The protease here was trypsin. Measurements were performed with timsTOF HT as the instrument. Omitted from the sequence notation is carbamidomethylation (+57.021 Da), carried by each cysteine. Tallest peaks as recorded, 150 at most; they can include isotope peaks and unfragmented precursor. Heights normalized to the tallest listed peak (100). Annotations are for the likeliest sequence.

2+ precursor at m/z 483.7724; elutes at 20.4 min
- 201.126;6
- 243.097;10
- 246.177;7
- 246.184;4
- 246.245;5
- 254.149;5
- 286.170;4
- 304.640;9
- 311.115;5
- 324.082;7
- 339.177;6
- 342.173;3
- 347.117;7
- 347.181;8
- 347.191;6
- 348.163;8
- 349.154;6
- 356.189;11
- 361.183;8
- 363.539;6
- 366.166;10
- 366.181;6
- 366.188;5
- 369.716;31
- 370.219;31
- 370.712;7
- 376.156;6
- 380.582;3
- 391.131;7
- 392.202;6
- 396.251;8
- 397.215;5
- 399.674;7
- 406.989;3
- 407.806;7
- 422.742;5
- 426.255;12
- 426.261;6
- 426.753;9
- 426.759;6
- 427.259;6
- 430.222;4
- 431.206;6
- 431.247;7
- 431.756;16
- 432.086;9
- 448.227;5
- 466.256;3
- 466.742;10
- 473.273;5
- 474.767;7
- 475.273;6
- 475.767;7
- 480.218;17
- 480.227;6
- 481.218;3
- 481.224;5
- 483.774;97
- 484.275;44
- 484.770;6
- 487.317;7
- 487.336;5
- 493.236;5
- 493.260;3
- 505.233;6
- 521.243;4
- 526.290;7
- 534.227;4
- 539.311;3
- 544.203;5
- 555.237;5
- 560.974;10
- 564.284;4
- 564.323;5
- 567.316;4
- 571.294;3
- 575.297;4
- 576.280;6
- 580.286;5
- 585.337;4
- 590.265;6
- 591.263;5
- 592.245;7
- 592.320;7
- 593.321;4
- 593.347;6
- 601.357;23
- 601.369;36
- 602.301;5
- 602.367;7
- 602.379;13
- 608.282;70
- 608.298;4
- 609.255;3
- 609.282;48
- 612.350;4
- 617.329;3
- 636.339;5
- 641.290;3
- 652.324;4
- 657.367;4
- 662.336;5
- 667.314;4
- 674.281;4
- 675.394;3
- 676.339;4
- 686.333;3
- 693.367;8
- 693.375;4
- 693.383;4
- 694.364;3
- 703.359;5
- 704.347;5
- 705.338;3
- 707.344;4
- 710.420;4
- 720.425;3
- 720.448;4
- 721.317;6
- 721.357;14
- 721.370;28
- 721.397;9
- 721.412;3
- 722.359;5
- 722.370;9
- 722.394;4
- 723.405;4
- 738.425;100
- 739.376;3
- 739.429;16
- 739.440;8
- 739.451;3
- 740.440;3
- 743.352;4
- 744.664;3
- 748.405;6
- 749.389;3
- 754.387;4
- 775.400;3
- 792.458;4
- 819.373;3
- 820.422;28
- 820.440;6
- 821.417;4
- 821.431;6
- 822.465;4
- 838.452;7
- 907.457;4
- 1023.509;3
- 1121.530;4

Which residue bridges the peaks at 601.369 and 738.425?
The gap comes to 137.056. The residue that fits is histidine (H), residue mass 137.059.

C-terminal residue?
Residue: lysine (K).

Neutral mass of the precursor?
M = (m/z − 1.00728) × 2 = 965.530 Da.

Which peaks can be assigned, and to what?
246.184 -> y2 | 487.317 -> y4 | 601.369 -> y5 | 738.425 -> y6 | 369.716 -> y6++ | 426.261 -> y7++ | 366.181 -> b3 | 480.218 -> b4 | 608.282 -> b5 | 304.640 -> b5++ | 721.357 -> b6 | 361.183 -> b6++ | 820.440 -> b7 | 721.397 -> y6-NH3 | 348.163 -> b3-H2O | 590.265 -> b5-H2O | 703.359 -> b6-H2O | 704.347 -> b6-NH3 | 201.126 -> a2 | 580.286 -> a5 | 693.367 -> a6 | 474.767 -> parent-H2O++ | 483.774 -> parent++ | 426.759 -> y7++ isotope | 427.259 -> y7++ 2nd isotope | 475.273 -> parent-H2O++ isotope | 481.218 -> b4 isotope | 481.224 -> b4 isotope | 484.275 -> parent++ isotope | 602.367 -> y5 isotope | 609.282 -> b5 isotope | 694.364 -> a6 isotope | 739.429 -> y6 isotope

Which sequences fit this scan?
DIHNQIVK, high

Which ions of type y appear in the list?
y2, y4, y5, y6 and y7.

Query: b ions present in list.
b3, b4, b5, b6 and b7.